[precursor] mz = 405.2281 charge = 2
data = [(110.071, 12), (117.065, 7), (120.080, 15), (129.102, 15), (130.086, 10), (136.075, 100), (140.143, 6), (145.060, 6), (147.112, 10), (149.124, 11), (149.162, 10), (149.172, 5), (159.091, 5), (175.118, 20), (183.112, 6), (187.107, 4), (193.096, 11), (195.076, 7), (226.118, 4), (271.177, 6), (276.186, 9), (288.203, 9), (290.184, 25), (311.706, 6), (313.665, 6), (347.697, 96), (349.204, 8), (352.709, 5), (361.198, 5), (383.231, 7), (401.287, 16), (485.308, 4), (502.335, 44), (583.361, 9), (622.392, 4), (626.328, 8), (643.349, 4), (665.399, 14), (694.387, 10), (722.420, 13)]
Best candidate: SGYTLIR
Posterior probability: 0.99
Not ruled out: nothing close
PTMs: none; Monoisotopic mass: 808.4443 Da; Explained intensity: 43%; Protein match: V-type proton ATPase 116 kDa subunit a 2 (ATP6V0A2, Q9Y487); Location: 686-692; Taxon: Homo sapiens; Measured neutral mass: 808.442 Da
Marked peaks:
136.075  Y immonium
502.335  y4
175.118  y1
401.287  y3
665.399  y5
722.420  y6
288.203  y2
117.065  a2
271.177  y2-17
145.060  b2
352.709  y6-18(2+)
485.308  y4-17

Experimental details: Source species: Homo sapiens. Sample details: material: retinal pigment epithelium, organelle-enriched fraction; clinical group: early AMD (Minnesota Grading System stage 2). Protein digestion was performed with trypsin. The measurements were made on Orbitrap Fusion Lumos.